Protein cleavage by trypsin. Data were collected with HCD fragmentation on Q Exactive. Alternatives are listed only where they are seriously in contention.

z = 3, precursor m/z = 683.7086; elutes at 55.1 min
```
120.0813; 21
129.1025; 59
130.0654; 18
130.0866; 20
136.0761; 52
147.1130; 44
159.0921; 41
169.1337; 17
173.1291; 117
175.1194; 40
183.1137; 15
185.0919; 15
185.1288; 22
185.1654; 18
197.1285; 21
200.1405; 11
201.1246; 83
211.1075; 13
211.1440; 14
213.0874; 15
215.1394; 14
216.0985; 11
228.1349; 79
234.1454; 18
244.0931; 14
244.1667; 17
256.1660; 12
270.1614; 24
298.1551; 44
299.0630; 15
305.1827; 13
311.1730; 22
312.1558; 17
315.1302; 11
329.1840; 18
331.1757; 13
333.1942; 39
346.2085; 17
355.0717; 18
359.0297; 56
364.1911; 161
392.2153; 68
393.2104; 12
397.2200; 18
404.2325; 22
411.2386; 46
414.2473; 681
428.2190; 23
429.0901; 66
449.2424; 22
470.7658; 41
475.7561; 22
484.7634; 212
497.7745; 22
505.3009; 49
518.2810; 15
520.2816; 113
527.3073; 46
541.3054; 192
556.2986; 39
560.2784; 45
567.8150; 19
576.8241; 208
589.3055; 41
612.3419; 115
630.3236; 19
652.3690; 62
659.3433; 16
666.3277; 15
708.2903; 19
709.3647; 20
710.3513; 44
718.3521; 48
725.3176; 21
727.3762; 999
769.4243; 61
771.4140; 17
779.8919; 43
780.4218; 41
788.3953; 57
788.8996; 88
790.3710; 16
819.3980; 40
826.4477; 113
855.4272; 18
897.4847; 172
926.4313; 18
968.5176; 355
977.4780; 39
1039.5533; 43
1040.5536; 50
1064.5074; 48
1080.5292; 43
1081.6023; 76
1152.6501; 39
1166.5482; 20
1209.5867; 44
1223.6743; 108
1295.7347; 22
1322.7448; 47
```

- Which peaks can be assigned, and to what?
  y(1) +R = 175.1194; y(4) +PAA = 414.2473; y(6) +TD = 630.3236; y(7) +P = 727.3762; y(7)(2+) = 364.1911; y(8) +V = 826.4477; b(2) +LS = 201.1246; b(7) = 769.4243; b(8) +Q = 897.4847; b(8)(2+) = 449.2424; b(9) +A = 968.5176; b(9)(2+) = 484.7634; b(10) +L = 1081.6023; b(10)(2+) = 541.3054; b(11) +A = 1152.6501; b(11)(2+) = 576.8241; b(12) +A = 1223.6743; b(12)(2+) = 612.3419; b(13) +V = 1322.7448; y(4)-NH3 = 397.2200; y(7)-H2O = 709.3647; y(7)-NH3 = 710.3513; b(2)-H2O = 183.1137; b(9)-H2O(2+) = 475.7561; b(11)-H2O(2+) = 567.8150; a(2) = 173.1291; int PV-CO = 169.1337; int DP-CO = 185.0919; int AL = 185.1288; int PV = 197.1285; int DP = 213.0874; int DQ-CO = 216.0985; int DQ = 244.0931; int ALA = 256.1660; int PVD = 312.1558; int DQA = 315.1302

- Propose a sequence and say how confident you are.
  LSTRPVDQALAAVPTDPAAR, probability 99%

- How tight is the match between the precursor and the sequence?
  Taking 683.7078 as the calculated m/z, the error equals +1.2 ppm.

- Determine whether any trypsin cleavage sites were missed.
  Zero missed sites.